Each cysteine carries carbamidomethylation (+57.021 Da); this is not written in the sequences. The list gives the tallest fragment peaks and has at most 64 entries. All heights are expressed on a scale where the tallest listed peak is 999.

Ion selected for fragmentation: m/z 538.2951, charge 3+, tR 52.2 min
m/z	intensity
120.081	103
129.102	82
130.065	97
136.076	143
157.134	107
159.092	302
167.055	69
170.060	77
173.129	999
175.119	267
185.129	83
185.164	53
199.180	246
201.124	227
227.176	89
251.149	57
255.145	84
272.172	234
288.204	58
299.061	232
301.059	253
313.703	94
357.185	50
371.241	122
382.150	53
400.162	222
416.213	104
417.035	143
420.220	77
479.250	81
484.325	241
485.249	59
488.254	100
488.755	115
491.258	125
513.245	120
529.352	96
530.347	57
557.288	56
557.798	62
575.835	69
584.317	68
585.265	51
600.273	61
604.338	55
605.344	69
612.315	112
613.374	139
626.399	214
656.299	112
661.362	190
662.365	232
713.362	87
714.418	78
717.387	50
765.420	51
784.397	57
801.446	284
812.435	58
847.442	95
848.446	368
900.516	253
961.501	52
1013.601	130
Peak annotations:
175.119: y1
272.172: y2
371.241: y3
484.325: y4
613.374: y5
714.418: y6
801.446: y7
900.516: y8
1013.601: y9
575.835: y10²⁺
201.124: b2
600.273: b5
713.362: b6
357.185: b6²⁺
812.435: b7
255.145: y2-NH3
173.129: a2
400.162: int. FDH
513.245: int. FDHL
120.081: imm. F
First choice: TVFDHLVSTEIVPR
Match confidence: high, 99%
Chemical formula: C73H117N19O22
Error: +0.9 ppm
Taxon: Frankia alni
Measured neutral mass: 1611.863 Da
Residues whose order the peaks leave open: T1-V2, F3-D4
Probable second peptide in the scan: LLWGLASTGR (2+, m/z 537.31): b2 227.176, y4 420.220, y5 491.258, y6 604.338, y7 661.362, y8 847.442

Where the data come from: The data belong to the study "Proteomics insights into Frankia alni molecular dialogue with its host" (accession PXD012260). The sample is from Frankia alni ACN14a. Proteolysis was carried out with trypsin. Measured on Q Exactive.